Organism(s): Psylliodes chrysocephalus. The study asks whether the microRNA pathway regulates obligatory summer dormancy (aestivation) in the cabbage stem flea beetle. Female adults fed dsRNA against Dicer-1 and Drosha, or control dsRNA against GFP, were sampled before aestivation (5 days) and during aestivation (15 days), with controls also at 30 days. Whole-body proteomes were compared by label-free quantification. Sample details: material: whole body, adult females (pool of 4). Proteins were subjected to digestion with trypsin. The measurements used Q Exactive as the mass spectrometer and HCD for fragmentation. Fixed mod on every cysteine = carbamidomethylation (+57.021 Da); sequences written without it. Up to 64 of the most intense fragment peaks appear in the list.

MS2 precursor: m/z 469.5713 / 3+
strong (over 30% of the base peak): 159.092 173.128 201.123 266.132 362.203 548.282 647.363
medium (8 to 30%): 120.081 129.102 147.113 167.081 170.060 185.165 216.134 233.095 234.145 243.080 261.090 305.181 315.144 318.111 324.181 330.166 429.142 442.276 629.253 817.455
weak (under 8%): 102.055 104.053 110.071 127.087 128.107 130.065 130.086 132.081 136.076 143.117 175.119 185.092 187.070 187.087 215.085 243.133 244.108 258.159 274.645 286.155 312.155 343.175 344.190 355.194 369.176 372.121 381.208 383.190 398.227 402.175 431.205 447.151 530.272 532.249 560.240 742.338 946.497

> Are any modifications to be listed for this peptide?
None.

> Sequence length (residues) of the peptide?
It has 13 residues.

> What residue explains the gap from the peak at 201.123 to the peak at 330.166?
Between the peaks lies a gap of 129.043, matching glutamate (E), for which the residue mass is 129.043.

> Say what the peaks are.
y1+ +K 147.113, y2+ +S 234.145, y3+ +A 305.181, y4+ +G 362.203, y5+ +W 548.282, y5++ 274.645, y6++ +V 324.181, y8+ +GL 817.455, y9+ +E 946.497, b2+ +SI 201.123, b3+ +E 330.166, y1-H2O+ 129.102, y1-NH3+ 130.086, y2-H2O+ 216.134, y4-H2O+ 344.190, y5-H2O+ 530.272, y5-NH3++ 266.132, b3-H2O+ 312.155, b7-H2O+ 742.338, a2+ 173.128, int(EG) 187.070, int(EM-CO) 233.095, int(EM-H2O) 243.080, int(IE) 243.133, int(WG) 244.108, int(VW-CO) 258.159, int(EM) 261.090, int(VW) 286.155, int(WGA) 315.144, int(MEG) 318.111, int(VWG) 343.175, int(WGAS) 402.175, int(EMEG) 447.151, E immonium 102.055, M immonium 104.053, W immonium 159.092

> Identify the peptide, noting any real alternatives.
SIEMEGLVWGASK
Confidence: 99%

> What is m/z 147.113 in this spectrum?
What appears at m/z 147.113 is y1+, namely the last residue (K), charge 1+.